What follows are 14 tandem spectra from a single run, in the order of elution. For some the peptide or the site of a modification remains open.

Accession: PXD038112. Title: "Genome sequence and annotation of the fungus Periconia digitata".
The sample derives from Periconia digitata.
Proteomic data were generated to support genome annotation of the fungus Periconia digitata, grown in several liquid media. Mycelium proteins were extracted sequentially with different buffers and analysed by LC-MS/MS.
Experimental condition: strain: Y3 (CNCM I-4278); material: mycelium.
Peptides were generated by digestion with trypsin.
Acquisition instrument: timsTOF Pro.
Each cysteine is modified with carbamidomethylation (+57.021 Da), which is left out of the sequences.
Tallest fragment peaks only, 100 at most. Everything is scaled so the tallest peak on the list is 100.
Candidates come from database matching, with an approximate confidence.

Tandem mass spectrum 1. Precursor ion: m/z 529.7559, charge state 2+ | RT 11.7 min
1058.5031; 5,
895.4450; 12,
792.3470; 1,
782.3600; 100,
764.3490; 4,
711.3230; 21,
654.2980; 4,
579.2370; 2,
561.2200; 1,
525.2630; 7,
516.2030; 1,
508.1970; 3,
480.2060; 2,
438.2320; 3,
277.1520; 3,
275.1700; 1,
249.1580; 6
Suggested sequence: unassigned
Measured neutral mass: 1057.497 Da

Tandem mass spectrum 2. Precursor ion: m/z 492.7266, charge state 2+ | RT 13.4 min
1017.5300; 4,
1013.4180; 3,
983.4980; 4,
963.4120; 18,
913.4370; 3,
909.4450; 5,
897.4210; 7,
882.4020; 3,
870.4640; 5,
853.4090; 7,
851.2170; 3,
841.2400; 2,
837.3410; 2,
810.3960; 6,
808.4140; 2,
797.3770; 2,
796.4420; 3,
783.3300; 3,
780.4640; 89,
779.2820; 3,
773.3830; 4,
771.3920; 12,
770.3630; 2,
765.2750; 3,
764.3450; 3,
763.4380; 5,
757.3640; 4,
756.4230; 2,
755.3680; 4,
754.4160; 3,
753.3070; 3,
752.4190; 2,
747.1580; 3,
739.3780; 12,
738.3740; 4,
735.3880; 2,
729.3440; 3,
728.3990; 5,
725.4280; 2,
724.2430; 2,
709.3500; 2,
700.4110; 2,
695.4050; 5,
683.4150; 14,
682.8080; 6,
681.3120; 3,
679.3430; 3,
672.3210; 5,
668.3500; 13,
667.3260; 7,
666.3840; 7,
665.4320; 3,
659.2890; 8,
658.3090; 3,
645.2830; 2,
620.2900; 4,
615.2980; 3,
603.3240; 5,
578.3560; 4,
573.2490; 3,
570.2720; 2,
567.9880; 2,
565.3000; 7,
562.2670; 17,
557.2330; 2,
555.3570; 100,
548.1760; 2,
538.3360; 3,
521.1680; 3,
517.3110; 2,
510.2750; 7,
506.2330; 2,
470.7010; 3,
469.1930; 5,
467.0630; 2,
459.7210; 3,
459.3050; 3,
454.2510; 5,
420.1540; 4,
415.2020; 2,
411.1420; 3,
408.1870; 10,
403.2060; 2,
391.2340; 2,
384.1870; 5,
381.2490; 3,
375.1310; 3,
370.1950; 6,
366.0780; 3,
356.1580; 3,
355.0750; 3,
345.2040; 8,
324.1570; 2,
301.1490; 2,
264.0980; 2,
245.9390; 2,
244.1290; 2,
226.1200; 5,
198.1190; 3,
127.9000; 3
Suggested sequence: SSMNGYGLR
Reliability: about even, 50%
Next best: none
Measured neutral mass: 983.439 Da
Interpreted peaks: 420.1540 b4; 565.3000 y5; 679.3430 y6; 810.3960 y7; 897.4210 y8

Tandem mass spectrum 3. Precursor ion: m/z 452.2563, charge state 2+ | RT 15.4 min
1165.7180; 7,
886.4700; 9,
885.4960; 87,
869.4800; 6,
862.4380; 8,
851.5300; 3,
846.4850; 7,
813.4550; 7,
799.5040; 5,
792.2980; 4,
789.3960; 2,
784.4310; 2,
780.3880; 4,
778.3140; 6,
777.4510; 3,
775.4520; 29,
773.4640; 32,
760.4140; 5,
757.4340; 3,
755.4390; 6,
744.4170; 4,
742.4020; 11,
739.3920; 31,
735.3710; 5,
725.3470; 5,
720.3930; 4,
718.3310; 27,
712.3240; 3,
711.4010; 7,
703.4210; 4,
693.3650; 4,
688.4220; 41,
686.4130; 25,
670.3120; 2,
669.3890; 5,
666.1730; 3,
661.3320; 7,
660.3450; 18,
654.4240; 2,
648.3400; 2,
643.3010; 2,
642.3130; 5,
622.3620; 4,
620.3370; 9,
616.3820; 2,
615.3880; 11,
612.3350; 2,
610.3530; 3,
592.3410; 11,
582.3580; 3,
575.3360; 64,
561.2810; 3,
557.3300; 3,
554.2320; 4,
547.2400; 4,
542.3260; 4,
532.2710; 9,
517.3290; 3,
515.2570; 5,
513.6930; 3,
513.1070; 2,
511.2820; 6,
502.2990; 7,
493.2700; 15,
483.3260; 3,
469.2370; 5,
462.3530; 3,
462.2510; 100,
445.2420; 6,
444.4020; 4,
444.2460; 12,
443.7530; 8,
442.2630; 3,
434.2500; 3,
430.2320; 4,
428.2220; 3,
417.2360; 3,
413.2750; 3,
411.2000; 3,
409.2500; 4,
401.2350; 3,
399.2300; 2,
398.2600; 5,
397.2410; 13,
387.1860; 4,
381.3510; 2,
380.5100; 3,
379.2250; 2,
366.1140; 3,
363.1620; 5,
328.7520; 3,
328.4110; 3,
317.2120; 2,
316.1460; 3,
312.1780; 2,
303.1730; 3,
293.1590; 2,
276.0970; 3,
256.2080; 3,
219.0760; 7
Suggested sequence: QSIISVEK
Reliability: more likely than not, 70%
Next best: none
Measured neutral mass: 902.498 Da
Interpreted peaks: 316.1460 int(SVE); 379.2250 y7-H2O++; 401.2350 int(SIIS); 413.2750 int(IISV); 442.2630 b4; 444.2460 y4-H2O; 462.2510 y4; 511.2820 b5-H2O; 557.3300 y5-H2O; 575.3360 y5; 610.3530 b6-H2O; 688.4220 y6; 739.3920 b7-H2O; 757.4340 y7-H2O; 775.4520 y7

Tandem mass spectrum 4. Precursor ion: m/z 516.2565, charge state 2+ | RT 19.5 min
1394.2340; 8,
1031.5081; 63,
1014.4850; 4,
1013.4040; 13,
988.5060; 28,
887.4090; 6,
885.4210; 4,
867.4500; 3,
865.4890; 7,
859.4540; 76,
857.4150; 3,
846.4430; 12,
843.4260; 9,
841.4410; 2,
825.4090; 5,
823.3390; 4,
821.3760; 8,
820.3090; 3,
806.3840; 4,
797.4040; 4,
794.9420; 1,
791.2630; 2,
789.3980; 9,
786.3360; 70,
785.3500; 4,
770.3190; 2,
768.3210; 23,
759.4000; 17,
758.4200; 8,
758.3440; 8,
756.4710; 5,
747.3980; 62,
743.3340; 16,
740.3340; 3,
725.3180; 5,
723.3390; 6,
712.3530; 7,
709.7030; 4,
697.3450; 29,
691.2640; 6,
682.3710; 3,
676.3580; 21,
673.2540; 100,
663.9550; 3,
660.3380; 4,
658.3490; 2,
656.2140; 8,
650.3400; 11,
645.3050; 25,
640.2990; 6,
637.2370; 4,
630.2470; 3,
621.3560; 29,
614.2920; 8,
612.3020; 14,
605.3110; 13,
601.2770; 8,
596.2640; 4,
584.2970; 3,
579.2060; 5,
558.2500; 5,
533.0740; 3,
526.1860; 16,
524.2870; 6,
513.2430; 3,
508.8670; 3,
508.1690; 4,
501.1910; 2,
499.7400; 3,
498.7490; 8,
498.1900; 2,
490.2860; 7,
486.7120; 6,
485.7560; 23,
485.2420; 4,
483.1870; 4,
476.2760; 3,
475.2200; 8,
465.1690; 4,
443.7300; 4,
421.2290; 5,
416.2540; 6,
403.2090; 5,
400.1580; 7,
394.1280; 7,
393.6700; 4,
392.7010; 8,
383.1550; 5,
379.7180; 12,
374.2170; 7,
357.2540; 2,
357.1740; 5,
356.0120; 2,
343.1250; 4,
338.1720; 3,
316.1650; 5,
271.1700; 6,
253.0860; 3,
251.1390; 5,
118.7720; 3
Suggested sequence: no confident match
Measured neutral mass: 1030.498 Da

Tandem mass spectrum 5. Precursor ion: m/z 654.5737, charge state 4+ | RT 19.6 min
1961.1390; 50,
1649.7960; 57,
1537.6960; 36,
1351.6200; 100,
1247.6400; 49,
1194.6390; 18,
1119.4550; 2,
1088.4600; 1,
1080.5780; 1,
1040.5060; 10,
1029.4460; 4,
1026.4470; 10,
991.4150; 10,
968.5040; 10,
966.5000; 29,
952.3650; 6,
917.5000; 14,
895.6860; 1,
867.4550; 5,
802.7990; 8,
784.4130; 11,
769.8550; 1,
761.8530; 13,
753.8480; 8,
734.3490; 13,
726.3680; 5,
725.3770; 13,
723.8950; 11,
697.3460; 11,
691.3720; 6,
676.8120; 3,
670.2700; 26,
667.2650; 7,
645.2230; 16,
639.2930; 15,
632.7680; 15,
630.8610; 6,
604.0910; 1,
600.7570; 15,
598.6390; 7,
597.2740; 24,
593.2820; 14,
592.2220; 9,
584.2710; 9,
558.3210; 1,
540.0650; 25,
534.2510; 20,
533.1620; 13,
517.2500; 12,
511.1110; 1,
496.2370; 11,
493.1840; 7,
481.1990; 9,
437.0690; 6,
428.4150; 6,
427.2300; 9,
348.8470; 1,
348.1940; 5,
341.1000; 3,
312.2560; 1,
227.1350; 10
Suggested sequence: unidentified
Measured neutral mass: 2614.266 Da

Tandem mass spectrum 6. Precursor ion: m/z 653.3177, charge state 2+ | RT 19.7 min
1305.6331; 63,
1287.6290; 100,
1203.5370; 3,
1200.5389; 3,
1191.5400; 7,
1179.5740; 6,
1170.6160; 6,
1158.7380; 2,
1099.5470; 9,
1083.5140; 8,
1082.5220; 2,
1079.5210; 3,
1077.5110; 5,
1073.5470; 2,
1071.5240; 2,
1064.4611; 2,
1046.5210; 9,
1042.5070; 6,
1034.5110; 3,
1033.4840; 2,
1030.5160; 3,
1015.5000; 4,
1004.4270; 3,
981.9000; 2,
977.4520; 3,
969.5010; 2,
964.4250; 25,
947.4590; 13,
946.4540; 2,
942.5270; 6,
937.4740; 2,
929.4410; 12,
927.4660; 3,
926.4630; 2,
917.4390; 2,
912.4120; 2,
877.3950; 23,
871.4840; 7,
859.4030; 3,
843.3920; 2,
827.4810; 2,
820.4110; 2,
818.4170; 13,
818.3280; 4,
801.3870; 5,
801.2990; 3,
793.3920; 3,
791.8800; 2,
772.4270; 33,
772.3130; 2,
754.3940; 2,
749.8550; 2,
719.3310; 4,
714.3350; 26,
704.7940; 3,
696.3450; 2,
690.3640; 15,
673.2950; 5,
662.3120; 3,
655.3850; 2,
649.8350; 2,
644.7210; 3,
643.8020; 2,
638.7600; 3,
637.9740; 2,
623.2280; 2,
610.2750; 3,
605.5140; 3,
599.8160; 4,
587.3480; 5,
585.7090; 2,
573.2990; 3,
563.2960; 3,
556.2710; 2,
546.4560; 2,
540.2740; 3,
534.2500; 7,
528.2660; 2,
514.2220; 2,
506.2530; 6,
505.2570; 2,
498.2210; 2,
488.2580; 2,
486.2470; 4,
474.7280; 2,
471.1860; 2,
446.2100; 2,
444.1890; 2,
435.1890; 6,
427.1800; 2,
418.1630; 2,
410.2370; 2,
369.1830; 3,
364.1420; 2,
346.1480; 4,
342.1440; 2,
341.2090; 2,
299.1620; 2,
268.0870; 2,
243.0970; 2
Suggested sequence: QMVEQSDLIDK
Reliability: highly likely, 90%
Next best: none
Mods: none; Molecular formula: C54H92N14O21S; Calculated mass: 1304.6282 Da; Protein match: AP complex subunit beta (PDIGIT_LOCUS10779, A0A9W4UKI1); Species: Periconia digitata; Measured neutral mass: 1304.621 Da
Interpreted peaks: 342.1440 b3-NH3; 471.1860 b4-NH3; 690.3640 y6; 801.2990 b7-NH3; 801.3870 y7-NH3; 818.3280 b7; 818.4170 y7; 929.4410 y8-H2O; 947.4590 y8; 1046.5210 y9

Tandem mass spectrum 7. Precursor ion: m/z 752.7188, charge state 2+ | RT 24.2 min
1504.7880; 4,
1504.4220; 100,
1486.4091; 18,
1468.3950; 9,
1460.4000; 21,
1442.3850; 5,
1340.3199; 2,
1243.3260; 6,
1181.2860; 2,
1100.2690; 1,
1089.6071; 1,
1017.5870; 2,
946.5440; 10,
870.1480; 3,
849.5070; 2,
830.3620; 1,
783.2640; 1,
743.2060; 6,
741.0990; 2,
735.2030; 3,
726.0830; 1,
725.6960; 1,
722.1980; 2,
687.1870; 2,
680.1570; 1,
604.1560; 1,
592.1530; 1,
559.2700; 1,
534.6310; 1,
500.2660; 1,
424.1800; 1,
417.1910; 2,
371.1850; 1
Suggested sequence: no peptide assigned
Measured neutral mass: 1503.423 Da

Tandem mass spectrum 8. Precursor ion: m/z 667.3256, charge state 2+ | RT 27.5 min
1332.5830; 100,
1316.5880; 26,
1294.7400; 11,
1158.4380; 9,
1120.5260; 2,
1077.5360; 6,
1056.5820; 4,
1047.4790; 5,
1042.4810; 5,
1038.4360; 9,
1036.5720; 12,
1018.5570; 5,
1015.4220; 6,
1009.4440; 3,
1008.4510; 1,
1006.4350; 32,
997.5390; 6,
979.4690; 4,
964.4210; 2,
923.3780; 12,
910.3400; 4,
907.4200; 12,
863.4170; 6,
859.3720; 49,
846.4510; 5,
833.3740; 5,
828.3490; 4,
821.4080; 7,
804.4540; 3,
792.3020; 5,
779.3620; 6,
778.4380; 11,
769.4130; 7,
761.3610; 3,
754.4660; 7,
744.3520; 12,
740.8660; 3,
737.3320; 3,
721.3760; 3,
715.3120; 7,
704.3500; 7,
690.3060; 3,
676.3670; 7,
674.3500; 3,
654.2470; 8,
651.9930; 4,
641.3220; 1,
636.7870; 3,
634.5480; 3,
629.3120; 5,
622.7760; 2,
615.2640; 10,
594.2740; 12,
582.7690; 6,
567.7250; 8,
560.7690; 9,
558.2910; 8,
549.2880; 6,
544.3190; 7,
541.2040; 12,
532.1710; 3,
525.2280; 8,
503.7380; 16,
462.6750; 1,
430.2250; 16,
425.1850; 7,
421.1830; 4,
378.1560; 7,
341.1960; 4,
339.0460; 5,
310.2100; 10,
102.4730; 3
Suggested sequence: LTIFDDAQPGEK
Reliability: more likely than not, 80%
Next best: none
Measured neutral mass: 1332.637 Da
Interpreted peaks: 310.2100 b3-H2O; 421.1830 y8-H2O++; 430.2250 y4; 558.2910 y5; 629.3120 y6; 744.3520 y7; 859.3720 y8; 1006.4350 y9

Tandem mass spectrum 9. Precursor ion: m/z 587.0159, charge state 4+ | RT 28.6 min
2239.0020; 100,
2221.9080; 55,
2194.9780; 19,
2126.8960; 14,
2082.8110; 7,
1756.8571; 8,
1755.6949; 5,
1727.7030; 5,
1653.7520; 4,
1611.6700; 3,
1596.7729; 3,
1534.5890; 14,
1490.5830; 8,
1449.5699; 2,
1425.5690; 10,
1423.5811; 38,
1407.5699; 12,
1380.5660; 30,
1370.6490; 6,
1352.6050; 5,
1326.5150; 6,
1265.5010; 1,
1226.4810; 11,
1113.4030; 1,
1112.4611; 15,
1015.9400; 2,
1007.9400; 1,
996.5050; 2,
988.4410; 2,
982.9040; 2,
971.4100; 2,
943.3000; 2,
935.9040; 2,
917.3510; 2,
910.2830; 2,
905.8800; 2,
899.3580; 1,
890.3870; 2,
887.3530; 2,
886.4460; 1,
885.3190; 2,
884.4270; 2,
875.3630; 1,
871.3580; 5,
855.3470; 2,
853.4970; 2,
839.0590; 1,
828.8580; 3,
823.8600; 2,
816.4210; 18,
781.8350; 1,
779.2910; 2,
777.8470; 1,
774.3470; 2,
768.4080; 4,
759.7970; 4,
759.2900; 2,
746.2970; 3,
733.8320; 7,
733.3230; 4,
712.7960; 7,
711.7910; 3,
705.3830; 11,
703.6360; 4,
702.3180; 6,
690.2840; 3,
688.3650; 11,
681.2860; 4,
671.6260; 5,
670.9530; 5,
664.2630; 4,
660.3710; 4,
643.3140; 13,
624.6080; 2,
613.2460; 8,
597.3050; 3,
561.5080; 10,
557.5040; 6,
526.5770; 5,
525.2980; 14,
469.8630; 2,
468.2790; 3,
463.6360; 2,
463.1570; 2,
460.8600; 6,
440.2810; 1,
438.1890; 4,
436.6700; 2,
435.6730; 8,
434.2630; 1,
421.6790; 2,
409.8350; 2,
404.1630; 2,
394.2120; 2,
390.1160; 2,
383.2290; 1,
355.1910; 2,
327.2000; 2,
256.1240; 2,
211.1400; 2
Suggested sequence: no reliable match
Measured neutral mass: 2344.034 Da

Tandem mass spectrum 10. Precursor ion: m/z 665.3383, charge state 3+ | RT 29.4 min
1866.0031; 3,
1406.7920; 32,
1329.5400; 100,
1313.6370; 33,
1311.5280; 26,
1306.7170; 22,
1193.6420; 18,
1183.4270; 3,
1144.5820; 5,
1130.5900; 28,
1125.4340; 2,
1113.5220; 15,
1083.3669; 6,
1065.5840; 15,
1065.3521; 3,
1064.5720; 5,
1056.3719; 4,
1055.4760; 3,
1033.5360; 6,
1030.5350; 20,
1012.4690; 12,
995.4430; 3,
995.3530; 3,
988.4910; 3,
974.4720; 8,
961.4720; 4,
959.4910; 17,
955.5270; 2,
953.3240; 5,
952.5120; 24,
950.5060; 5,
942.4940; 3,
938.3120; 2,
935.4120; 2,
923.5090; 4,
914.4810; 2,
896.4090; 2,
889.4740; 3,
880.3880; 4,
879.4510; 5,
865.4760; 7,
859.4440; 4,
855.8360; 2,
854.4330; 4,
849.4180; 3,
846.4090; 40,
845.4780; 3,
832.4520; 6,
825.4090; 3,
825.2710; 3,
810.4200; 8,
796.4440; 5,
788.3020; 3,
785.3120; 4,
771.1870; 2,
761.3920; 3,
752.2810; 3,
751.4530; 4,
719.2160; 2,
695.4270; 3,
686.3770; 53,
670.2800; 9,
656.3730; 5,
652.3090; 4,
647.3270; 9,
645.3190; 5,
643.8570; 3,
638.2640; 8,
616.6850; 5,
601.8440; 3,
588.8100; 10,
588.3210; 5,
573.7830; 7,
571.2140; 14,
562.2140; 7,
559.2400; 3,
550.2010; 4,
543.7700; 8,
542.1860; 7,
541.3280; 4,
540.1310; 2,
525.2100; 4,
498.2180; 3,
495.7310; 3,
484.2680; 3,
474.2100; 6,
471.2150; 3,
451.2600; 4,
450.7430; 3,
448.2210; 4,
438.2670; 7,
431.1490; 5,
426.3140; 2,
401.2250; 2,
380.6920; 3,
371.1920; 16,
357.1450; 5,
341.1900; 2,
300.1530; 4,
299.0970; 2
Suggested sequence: ESDAWVLQISDSPKPPPK
Reliability: highly likely, 90%
Next best: none
Mods: none; Molecular formula: C90H140N22O29; Calculated mass: 1993.0157 Da; Protein match: 6-phosphogluconolactonase (PDIGIT_LOCUS8938, A0A9W4UJJ0); Species: Periconia digitata; Measured neutral mass: 1992.993 Da
Interpreted peaks: 438.2670 y4; 571.2140 b5-H2O; 588.3210 y11-H2O++; 588.8100 y11-NH3++; 670.2800 b6-H2O; 796.4440 y14++; 865.4760 y8; 889.4740 y16++; 952.5120 y9; 1065.5840 y10; 1193.6420 y11; 1306.7170 y12

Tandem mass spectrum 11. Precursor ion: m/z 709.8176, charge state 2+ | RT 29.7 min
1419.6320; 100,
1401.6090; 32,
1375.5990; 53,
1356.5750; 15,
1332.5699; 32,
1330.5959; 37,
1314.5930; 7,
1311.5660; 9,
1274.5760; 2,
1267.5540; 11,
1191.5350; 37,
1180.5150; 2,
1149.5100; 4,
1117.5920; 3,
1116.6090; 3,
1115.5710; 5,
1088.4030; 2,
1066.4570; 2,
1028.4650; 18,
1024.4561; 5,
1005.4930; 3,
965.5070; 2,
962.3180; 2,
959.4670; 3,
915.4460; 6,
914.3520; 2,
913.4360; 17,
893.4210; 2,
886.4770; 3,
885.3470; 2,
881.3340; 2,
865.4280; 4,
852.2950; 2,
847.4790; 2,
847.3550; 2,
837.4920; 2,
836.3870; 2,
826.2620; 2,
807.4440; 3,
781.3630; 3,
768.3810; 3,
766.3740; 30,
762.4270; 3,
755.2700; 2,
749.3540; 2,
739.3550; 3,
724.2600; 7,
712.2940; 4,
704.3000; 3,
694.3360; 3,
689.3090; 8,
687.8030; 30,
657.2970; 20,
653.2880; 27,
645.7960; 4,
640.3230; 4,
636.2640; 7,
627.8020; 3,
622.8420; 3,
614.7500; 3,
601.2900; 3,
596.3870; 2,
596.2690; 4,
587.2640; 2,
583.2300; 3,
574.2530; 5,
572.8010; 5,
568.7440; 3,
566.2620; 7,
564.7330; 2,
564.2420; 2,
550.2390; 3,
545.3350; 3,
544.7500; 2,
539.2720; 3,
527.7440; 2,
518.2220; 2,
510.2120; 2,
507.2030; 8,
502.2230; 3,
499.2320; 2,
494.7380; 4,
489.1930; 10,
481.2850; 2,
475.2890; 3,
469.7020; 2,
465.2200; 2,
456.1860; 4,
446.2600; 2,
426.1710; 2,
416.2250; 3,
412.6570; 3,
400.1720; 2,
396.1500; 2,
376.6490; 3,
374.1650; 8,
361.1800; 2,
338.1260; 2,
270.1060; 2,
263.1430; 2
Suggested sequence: unknown
Measured neutral mass: 1417.621 Da
Seems to contain ions of: EVYDFLSTSCAK (2+), giving 566.2620 y5; 653.2880 y6; 766.3740 y7; 1028.4650 y9; 1191.5350 y10

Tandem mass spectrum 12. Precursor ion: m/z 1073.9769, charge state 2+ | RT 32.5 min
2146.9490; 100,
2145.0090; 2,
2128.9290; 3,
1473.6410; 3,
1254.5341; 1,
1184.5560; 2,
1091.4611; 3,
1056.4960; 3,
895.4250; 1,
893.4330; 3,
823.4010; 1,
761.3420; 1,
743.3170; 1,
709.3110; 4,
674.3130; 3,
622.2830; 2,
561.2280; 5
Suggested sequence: unassigned
Measured neutral mass: 2145.939 Da

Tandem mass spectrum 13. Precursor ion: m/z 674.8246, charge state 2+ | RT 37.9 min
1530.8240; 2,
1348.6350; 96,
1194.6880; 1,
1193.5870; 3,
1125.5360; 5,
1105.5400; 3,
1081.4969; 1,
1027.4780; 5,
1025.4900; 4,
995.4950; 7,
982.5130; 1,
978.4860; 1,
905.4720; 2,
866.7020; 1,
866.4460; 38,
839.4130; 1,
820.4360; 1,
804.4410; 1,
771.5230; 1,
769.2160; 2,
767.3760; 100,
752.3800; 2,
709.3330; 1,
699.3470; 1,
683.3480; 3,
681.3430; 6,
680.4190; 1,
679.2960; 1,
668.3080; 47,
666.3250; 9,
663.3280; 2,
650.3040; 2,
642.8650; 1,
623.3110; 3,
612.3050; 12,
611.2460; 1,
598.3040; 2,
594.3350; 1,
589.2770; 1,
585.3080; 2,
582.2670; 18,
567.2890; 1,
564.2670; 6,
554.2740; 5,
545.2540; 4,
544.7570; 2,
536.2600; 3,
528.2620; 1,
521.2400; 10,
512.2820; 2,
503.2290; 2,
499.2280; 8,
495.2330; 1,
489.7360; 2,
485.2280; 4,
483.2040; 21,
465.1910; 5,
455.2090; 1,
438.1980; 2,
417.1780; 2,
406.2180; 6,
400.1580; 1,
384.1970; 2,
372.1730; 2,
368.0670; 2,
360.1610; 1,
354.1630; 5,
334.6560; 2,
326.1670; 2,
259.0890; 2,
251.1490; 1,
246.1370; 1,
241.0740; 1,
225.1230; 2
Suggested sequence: no reliable match
Measured neutral mass: 1347.635 Da

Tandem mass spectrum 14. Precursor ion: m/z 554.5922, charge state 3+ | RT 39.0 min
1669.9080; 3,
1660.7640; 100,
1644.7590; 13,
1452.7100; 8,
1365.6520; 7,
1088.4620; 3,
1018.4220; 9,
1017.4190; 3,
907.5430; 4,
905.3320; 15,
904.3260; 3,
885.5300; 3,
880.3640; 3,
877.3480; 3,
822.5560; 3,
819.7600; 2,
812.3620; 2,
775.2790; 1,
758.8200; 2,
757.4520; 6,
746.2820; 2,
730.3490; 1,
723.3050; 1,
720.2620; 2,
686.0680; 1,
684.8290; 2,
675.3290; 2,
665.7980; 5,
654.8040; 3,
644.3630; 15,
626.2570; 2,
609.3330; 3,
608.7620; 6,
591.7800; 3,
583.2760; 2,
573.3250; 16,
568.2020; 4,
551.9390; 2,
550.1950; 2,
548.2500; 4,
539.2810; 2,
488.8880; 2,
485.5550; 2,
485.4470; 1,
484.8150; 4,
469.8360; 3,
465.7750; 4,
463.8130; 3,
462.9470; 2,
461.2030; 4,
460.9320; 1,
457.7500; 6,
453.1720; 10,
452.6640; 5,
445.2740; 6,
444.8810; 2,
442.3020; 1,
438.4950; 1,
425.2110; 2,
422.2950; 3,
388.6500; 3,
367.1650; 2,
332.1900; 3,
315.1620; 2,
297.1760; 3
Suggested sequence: unknown
Measured neutral mass: 1660.755 Da